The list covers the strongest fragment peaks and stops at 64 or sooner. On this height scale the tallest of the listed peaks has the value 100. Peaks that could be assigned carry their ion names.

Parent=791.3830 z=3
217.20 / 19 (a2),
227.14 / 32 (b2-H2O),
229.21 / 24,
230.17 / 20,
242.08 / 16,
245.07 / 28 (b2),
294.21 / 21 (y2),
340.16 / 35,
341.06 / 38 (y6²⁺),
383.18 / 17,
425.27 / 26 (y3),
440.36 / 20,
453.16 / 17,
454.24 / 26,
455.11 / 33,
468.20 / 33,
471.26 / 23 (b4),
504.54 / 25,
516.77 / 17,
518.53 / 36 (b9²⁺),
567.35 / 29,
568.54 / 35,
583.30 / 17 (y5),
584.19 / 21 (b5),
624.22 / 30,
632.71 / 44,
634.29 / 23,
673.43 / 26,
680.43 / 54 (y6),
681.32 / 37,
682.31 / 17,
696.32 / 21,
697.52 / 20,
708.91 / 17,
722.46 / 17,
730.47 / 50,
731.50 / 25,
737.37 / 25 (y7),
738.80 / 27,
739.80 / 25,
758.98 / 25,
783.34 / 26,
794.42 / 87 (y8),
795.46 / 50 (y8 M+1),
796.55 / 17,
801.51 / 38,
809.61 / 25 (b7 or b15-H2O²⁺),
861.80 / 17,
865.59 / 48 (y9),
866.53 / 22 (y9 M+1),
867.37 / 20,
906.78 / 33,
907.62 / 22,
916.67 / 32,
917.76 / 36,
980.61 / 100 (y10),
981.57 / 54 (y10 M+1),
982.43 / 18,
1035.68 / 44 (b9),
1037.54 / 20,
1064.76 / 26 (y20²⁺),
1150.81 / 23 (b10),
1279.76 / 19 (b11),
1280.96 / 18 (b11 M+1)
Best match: EDPELKPILDEIDAGGPSAMM[Oxidation]K
Match confidence: leaning
Next best: EDPELKPILDEIDAGGPSAM[Oxidation]MK (doubtful)
Positional isomers that this scan does not fully resolve.

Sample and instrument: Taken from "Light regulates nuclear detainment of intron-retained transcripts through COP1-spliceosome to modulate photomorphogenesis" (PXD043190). The sample comes from Arabidopsis thaliana. Proteins were subjected to digestion with trypsin. MS instrument: Orbitrap Fusion | fragmentation: HCD. MS2 resolution: low (0.5 m/z tolerance).